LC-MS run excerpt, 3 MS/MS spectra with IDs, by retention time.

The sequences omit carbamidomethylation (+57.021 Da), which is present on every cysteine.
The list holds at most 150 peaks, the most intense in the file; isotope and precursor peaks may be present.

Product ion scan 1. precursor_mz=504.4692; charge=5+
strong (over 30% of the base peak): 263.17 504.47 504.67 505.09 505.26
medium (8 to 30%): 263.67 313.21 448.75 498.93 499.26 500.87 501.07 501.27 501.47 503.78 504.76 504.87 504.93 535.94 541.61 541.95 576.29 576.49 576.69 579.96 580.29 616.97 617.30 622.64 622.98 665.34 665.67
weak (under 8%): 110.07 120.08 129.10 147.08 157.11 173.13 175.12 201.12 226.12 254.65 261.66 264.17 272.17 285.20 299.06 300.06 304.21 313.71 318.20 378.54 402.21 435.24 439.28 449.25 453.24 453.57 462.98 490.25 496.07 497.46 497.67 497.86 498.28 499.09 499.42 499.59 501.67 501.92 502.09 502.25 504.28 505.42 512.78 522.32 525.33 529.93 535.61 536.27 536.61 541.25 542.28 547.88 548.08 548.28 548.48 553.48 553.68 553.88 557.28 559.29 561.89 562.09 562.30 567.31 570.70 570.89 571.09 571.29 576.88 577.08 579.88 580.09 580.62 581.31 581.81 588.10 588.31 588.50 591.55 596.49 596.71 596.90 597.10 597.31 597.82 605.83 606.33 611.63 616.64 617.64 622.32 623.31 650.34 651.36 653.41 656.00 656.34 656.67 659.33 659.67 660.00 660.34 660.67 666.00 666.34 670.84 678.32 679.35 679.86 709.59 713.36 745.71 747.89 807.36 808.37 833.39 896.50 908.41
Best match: RKPGTLQDQHFSQANREPRPR
How sure: confident
Fragment annotation:
- 175.12: y1
- 272.17: y2
- 525.33: y4
- 263.17: y4^2+
- 498.28: y8^2+
- 605.83: y10^2+
- 679.35: y11^2+
- 453.24: y11^3+
- 747.89: y12^2+
- 498.93: y12^3+
- 541.61: y13^3+
- 579.96: y14^3+
- 622.64: y15^3+
- 285.20: b2
- 439.28: b4
- 653.41: b6
- 896.50: b8
- 448.75: b8^2+
- 512.78: b9^2+
- 581.31: b10^2+
- 622.32: b16^3+
- 665.34: b17^3+
- 157.11: y1-H2O
- 254.65: y4-NH3^2+
- 597.31: y10-NH3^2+
- 670.84: y11-NH3^2+
- 522.32: b5-H2O
- 261.66: b5-H2O^2+
- 318.20: b6-H2O^2+
- 500.87: p-H2O^5+
- 501.07: p-NH3^5+
- 504.47: p^5+
- 110.07: imm H
- 120.08: imm F
- 263.67: y4^2+ 13C
- 264.17: y4^2+ 13C2
- 449.25: b8^2+ 13C
- 453.57: y11^3+ 13C
- 499.26: y12^3+ 13C
- 499.59: y12^3+ 13C2
- 501.27: p-NH3^5+ 13C
- 501.47: p-NH3^5+ 13C2
- 501.67: p-NH3^5+ 13C3
- 504.67: p^5+ 13C
- 504.87: p^5+ 13C2
- 541.95: y13^3+ 13C
- 542.28: y13^3+ 13C2
- 581.81: b10^2+ 13C
- 606.33: y10^2+ 13C
- 622.98: y15^3+ 13C
- 623.31: y15^3+ 13C2
- 665.67: b17^3+ 13C
- 666.00: b17^3+ 13C2
- 666.34: b17^3+ 13C3
- 679.86: y11^2+ 13C

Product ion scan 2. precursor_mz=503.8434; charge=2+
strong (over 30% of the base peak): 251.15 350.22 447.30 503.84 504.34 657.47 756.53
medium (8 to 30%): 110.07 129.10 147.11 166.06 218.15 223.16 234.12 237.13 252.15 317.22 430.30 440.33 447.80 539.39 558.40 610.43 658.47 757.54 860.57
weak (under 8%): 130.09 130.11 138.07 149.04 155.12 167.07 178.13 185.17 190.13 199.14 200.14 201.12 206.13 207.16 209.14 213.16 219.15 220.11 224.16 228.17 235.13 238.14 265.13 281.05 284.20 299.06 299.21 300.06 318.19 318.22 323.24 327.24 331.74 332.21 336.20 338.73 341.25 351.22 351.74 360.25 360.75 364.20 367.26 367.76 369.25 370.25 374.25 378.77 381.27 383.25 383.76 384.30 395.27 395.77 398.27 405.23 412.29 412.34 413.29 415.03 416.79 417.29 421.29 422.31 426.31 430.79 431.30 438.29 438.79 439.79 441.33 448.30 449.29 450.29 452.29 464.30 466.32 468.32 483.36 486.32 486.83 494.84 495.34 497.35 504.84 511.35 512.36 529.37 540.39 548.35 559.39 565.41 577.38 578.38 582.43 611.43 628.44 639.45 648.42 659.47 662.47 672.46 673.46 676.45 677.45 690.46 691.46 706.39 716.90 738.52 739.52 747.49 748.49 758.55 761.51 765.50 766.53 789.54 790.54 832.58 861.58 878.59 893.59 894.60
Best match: LHVVKIVAK
How sure: confident
Fragment annotation:
- 147.11: y1
- 218.15: y2
- 317.22: y3
- 430.30: y4
- 558.40: y5
- 657.47: y6
- 756.53: y7
- 378.77: y7^2+
- 893.59: y8
- 447.30: y8^2+
- 251.15: b2
- 350.22: b3
- 449.29: b4
- 577.38: b5
- 690.46: b6
- 789.54: b7
- 395.27: b7^2+
- 860.57: b8
- 430.79: b8^2+
- 129.10: y1-H2O
- 130.09: y1-NH3
- 200.14: y2-H2O
- 201.12: y2-NH3
- 299.21: y3-H2O
- 332.21: b3-H2O
- 672.46: b6-H2O
- 223.16: a2
- 421.29: a4
- 662.47: a6
- 832.58: a8
- 494.84: p-H2O^2+
- 503.84: p^2+
- 185.17: int(IV-CO)
- 199.14: int(VV)
- 209.14: int(HV-CO)
- 213.16: int(IV)
- 228.17: int(VK)
- 237.13: int(HV)
- 284.20: int(IVA)
- 327.24: int(VVK)
- 336.20: int(HVV)
- 341.25: int(VKI)
- 464.30: int(HVVK)
- 110.07: imm H
- 130.11: y1-H2O 13C
- 219.15: y2 13C
- 224.16: a2 13C
- 238.14: int(HV) 13C
- 252.15: b2 13C
- 318.22: y3 13C
- 351.22: b3 13C
- 395.77: b7^2+ 13C
- 431.30: y4 13C
- 447.80: y8^2+ 13C
- 448.30: y8^2+ 13C2
- 450.29: b4 13C
- 495.34: p-H2O^2+ 13C
- 504.34: p^2+ 13C
- 504.84: p^2+ 13C2
- 578.38: b5 13C
- 658.47: y6 13C
- 659.47: y6 13C2
- 673.46: b6-H2O 13C
- 691.46: b6 13C
- 757.54: y7 13C
- 758.55: y7 13C2
- 790.54: b7 13C
- 861.58: b8 13C
- 894.60: y8 13C

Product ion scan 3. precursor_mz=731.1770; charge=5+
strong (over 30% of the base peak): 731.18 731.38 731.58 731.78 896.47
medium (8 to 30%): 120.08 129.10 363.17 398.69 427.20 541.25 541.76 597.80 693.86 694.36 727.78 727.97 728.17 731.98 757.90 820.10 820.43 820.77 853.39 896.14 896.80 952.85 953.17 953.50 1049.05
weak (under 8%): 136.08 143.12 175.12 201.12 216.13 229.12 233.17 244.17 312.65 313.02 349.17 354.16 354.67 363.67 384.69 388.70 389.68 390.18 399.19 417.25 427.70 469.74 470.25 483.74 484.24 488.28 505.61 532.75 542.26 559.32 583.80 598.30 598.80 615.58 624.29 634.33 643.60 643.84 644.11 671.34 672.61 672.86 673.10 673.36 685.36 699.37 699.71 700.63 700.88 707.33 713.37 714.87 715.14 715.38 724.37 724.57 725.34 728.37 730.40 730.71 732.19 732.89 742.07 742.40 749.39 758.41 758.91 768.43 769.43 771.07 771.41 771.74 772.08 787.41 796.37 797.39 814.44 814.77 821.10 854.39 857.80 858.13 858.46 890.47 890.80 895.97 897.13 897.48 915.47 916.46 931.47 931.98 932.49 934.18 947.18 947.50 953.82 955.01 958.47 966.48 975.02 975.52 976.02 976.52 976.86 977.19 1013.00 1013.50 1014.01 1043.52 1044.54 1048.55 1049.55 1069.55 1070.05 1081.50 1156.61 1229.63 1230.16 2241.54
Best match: HRESNTAGIDIFSKFSAYIKNTKQQNNAALER
How sure: confident
Fragment annotation:
- 175.12: y1
- 417.25: y3
- 488.28: y4
- 559.32: y5
- 673.36: y6
- 787.41: y7
- 915.47: y8
- 1043.52: y9
- 693.86: y12^2+
- 757.90: y13^2+
- 505.61: y13^3+
- 814.44: y14^2+
- 895.97: y15^2+
- 975.02: y17^2+
- 1048.55: y18^2+
- 699.37: y18^3+
- 742.07: y19^3+
- 771.07: y20^3+
- 1229.63: y21^2+
- 820.10: y21^3+
- 857.80: y22^3+
- 896.14: y23^3+
- 952.85: y25^3+
- 624.29: b5
- 312.65: b5^2+
- 725.34: b6
- 363.17: b6^2+
- 796.37: b7
- 398.69: b7^2+
- 853.39: b8
- 427.20: b8^2+
- 966.48: b9
- 483.74: b9^2+
- 1081.50: b10
- 541.25: b10^2+
- 597.80: b11^2+
- 671.34: b12^2+
- 931.47: b17^2+
- 1013.00: b18^2+
- 1069.55: b19^2+
- 713.37: b19^3+
- 685.36: y12-NH3^2+
- 749.39: y13-NH3^2+
- 707.33: b6-H2O
- 354.16: b6-H2O^2+
- 389.68: b7-H2O^2+
- 532.75: b10-NH3^2+
- 727.78: p-NH3^5+
- 731.18: p^5+
- 201.12: int(ID-CO)
- 216.13: int(SK)
- 229.12: int(ID)
- 120.08: imm F
- 136.08: imm Y
- 354.67: b6-H2O^2+ 13C
- 363.67: b6^2+ 13C
- 390.18: b7-H2O^2+ 13C
- 399.19: b7^2+ 13C
- 427.70: b8^2+ 13C
- 484.24: b9^2+ 13C
- 541.76: b10^2+ 13C
- 542.26: b10^2+ 13C2
- 694.36: y12^2+ 13C
- 699.71: y18^3+ 13C
- 727.97: p-NH3^5+ 13C
- 728.17: p-NH3^5+ 13C2
- 728.37: p-NH3^5+ 13C3
- 731.38: p^5+ 13C
- 731.58: p^5+ 13C2
- 731.78: p^5+ 13C3
- 742.40: y19^3+ 13C
- 758.41: y13^2+ 13C
- 758.91: y13^2+ 13C2
- 771.41: y20^3+ 13C
- 771.74: y20^3+ 13C2
- 772.08: y20^3+ 13C3
- 820.43: y21^3+ 13C
- 820.77: y21^3+ 13C2
- 821.10: y21^3+ 13C3
- 854.39: b8 13C
- 896.47: y23^3+ 13C
- 896.80: y23^3+ 13C2
- 916.46: y8 13C
- 931.98: b17^2+ 13C
- 932.49: b17^2+ 13C2
- 975.52: y17^2+ 13C
- 976.02: y17^2+ 13C2
- 976.52: y17^2+ 13C3
- 1013.50: b18^2+ 13C
- 1014.01: b18^2+ 13C2
- 1049.05: y18^2+ 13C
- 1049.55: y18^2+ 13C2
- 1070.05: b19^2+ 13C

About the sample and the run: Organism(s): Homo sapiens. Proteins were cut into peptides with trypsin. Spectra were acquired by HCD fragmentation.